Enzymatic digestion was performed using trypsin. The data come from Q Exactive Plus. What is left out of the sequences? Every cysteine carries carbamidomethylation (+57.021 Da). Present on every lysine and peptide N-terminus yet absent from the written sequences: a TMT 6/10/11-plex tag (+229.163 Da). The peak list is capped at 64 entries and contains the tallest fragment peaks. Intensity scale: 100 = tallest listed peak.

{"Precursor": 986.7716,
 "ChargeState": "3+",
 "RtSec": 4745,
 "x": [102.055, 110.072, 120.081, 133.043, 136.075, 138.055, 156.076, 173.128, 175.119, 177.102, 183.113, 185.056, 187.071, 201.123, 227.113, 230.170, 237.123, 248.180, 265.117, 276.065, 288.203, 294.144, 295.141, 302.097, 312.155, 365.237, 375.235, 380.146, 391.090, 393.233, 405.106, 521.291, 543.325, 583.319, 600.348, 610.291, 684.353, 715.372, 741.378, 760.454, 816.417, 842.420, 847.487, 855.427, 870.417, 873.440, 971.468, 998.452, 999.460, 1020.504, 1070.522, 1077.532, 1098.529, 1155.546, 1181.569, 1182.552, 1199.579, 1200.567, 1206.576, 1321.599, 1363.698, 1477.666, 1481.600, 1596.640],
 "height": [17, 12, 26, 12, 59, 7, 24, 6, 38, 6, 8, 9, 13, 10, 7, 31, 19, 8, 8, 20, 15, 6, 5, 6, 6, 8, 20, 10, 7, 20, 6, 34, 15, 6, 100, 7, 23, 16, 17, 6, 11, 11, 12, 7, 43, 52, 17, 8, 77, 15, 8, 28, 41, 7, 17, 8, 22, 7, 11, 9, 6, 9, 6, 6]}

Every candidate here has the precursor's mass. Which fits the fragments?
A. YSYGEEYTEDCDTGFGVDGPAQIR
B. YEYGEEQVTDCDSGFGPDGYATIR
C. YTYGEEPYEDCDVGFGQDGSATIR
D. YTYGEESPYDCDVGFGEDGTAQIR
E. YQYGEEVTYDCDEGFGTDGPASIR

Choice E, YQYGEEVTYDCDEGFGTDGPASIR.

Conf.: confident, 99%
Identified fragments:
* 102.055 = Imm-E
* 120.081 = Imm-F
* 133.043 = Imm-C(cam)
* 136.075 = Imm-Y
* 173.128 = internal VT-CO
* 175.119 = y1
* 183.113 = internal VT-H2O
* 187.071 = internal GE
* 201.123 = internal VT
* 230.170 = intact tag
* 237.123 = internal TY-CO
* 265.117 = internal TY
* 276.065 = internal DC
* 288.203 = y2
* 302.097 = internal DEG
* 365.237 = a1
* 375.235 = y3
* 380.146 = internal TYD
* 391.090 = internal DCD
* 393.233 = b1
* 405.106 = internal CDE
* 521.291 = b2
* 543.325 = y5
* 583.319 = y6-NH3
* 600.348 = y6
* 684.353 = b3
* 715.372 = y7
* 741.378 = b4
* 816.417 = y8
* 842.420 = a5
* 855.427 = y9-H2O
* 870.417 = b5
* 873.440 = y9
* 971.468 = a6
* 999.460 = b6
* 1020.504 = y10
* 1077.532 = y11
* 1098.529 = b7
* 1181.569 = b8-H2O
* 1182.552 = b8-NH3
* 1199.579 = b8
* 1206.576 = y12
* 1321.599 = y13
* 1477.666 = b10